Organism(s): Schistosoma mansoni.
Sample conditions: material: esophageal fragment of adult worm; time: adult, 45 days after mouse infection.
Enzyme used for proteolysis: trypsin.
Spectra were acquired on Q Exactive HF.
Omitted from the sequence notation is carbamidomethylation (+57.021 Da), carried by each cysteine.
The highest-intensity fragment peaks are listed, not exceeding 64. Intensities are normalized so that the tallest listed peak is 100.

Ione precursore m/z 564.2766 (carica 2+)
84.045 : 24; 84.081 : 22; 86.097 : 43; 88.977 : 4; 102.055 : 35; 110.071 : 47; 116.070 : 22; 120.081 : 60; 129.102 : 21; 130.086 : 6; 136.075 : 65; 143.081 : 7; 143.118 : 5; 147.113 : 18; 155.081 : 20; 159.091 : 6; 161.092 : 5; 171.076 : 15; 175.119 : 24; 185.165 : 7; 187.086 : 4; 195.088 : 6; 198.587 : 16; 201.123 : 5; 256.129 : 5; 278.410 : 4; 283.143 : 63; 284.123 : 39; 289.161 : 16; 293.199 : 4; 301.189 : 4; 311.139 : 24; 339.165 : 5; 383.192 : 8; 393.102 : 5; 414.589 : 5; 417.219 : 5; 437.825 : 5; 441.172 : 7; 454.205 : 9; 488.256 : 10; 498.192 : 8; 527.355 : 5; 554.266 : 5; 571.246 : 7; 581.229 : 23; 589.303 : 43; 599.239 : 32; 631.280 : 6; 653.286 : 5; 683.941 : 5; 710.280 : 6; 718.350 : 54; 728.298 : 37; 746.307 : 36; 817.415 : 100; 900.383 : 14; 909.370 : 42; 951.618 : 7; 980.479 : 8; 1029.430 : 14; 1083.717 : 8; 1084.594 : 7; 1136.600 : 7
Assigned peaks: 84.045 (imm. E-H2O); 102.055 (imm. E); 120.081 (imm. F); 136.075 (imm. Y); 175.119 (y1); 283.143 (a2); 311.139 (b2); 417.219 (y4); 488.256 (y5); 589.303 (y6); 718.350 (y7); 817.415 (y8); 980.479 (y9)
Possible identities:
1) FYVETANAGR - 99%
Modifications: none
Calculated mass: 1126.5407 Da
Mass error: -1.8 ppm
Cleavages seen: 7 of 9
Observed mass: 1126.539 Da